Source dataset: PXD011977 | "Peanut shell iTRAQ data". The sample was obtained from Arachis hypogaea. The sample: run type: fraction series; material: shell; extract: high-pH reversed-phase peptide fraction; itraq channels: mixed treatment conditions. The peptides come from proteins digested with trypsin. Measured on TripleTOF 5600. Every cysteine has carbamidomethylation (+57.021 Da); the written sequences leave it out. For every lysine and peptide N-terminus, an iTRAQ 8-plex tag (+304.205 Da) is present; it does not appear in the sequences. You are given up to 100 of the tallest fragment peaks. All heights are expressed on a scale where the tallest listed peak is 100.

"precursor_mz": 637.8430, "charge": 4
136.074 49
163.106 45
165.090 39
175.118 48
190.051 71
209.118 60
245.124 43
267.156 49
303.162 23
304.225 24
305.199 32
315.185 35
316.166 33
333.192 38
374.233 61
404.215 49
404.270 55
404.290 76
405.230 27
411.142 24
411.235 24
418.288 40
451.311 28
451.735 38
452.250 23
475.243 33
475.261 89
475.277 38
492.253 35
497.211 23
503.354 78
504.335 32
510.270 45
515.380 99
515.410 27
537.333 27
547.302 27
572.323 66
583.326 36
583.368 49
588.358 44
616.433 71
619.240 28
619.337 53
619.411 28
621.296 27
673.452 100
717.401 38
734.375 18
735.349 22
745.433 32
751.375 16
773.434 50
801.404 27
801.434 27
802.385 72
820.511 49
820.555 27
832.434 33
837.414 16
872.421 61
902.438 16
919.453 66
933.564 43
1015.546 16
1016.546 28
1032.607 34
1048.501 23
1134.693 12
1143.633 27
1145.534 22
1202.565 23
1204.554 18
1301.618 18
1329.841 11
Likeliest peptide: VVLGFLNSLVGPESDELAAASR, near certain
PTMs: only the fixed ones; Calculated mass: 2547.3851 Da; Share of listed intensity explained: 27%; Bond coverage: 15 of 21; Source protein: Protein disulfide-isomerase (Ahy_B08g094091, A0A444Y833); Position in protein: 224-245; Species: Arachis hypogaea; Measured neutral mass: 2547.343 Da; Order not fixed by the main ion series: V1-V2, L6-N7, S14-D15, E16-L17, A20-S21
Assigned peaks:
y1 +R 175.118
y3 +AS 333.192
y5 +AA 475.261
y7 +EL 717.401
y9 +SD 919.453
y10 +E 1048.501
y11 +P 1145.534
y12 +G 1202.565
y13 +V 1301.618
y15^2 +SL 751.375
b2 +VV 503.354
b3 +L 616.433
b4 +G 673.452
b5 +F 820.511
b8 +LNS 1134.693
y2-17 245.124
y3-17 316.166
y9-17 902.438